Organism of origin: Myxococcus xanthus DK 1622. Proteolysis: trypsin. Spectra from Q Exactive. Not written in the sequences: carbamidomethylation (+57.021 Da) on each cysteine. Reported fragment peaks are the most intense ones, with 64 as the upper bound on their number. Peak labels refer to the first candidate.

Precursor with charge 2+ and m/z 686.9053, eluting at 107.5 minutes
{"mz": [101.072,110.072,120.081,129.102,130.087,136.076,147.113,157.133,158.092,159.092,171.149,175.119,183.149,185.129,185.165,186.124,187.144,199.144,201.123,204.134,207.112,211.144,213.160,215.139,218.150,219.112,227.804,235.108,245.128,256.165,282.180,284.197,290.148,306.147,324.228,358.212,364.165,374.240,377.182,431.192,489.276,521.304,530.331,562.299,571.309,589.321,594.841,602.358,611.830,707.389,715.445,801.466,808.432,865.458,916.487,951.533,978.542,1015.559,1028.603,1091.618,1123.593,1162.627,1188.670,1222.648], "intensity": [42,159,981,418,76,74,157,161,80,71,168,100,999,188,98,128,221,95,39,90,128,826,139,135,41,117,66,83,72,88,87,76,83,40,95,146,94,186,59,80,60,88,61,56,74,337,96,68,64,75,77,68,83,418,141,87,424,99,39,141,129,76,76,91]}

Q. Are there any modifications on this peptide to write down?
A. Nope.

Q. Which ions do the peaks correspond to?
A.
147.113,y1 +K
374.240,y4 +GGL
521.304,y5 +F
707.389,y6 +W
808.432,y7 +T
865.458,y8 +G
978.542,y9 +L
1091.618,y10 +L
1188.670,y11 +P
594.841,y11²⁺
185.129,b2 +LA
282.180,b3 +P
129.102,y1-H2O
130.087,y1-NH3
157.133,a2
284.197,internal-LLG
324.228,internal-PLL
120.081,immonium F
159.092,immonium W

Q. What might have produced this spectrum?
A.
1. LAPLLGTWFGGLK - 98%

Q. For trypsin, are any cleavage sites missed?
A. None.

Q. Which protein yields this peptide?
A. Discoidin domain-containing protein (MXAN_4911, Q1D2Q5), residues 195 to 207.

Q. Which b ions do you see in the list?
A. b2 and b3.